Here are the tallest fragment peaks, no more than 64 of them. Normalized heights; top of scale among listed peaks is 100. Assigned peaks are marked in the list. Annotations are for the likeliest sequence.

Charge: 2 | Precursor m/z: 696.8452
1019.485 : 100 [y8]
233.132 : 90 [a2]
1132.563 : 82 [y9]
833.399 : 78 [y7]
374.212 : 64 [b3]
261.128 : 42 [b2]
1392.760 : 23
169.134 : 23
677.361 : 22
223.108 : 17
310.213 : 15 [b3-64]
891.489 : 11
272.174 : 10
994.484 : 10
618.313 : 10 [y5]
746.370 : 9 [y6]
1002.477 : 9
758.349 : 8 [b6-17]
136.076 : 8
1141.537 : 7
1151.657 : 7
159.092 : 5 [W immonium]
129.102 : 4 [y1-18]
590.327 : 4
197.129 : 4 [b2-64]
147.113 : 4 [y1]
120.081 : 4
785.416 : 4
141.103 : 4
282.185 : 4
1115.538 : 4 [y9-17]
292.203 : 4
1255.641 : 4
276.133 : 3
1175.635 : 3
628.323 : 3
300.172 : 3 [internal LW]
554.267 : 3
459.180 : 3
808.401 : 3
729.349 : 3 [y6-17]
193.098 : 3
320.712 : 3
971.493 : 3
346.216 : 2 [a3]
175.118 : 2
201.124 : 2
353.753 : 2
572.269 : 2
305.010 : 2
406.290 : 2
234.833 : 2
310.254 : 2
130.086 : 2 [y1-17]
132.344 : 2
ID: M[+15.9949]ILWSQNELDK
Assignment confidence: very high, 99%
Modifications: oxidation on M1
Formula: C61H97N15O20S
Monoisotopic mass: 1391.6755 Da
Precursor mass error: +0.2 ppm
Intensity explained: 71%
Bond coverage: 6 of 10
Protein: Glucose-induced degradation protein 8 homolog isoform X1 (LOC113502272, A0A7E5WFU8)
Residues: 203-213
Taxon: Trichoplusia ni
Precursor neutral mass: 1391.676 Da

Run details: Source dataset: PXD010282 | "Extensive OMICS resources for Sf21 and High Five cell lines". The study's record names Spodoptera frugiperda and Trichoplusia ni. The sample: strain: High Five; material: cells; extract: tryptic peptides, high pH reversed-phase prefractionated; method: MaxQuant Andromeda peak list, HCD FTMS. Proteins were digested with trypsin. The peak lists were processed by MaxQuant, which moves fragments of known charge to their 1+ m/z.